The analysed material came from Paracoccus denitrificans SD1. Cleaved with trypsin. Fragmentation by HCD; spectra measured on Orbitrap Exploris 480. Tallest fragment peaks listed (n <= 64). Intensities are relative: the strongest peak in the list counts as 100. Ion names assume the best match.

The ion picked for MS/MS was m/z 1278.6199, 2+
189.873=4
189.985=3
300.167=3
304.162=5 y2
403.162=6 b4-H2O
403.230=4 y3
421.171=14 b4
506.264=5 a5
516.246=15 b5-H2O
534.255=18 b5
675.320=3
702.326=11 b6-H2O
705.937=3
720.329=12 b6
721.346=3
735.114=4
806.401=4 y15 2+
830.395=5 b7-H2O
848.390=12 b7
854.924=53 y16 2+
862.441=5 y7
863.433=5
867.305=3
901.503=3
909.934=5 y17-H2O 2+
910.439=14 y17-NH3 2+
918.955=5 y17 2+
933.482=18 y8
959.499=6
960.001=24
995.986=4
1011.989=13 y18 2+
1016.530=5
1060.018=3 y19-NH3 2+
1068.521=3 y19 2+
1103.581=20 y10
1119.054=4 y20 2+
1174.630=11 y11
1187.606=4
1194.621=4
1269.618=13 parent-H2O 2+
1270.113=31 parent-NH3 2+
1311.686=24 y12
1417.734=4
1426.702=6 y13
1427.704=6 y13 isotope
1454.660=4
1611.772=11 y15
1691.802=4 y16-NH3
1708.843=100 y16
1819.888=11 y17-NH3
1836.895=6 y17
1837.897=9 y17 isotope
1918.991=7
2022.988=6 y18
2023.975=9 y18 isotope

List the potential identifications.
GFDTLWQPGQDHAGIATQMVVER
Posterior probability: 99%

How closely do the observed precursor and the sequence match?
The m/z calculates to 1278.6186, so the error is +1.0 ppm.

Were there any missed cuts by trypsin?
Zero.

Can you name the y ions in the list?
y2, y3, y7, y8, y10, y11, y12, y13, y15, y16, y17, y18, y19 and y20.

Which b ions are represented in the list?
b4, b5, b6 and b7.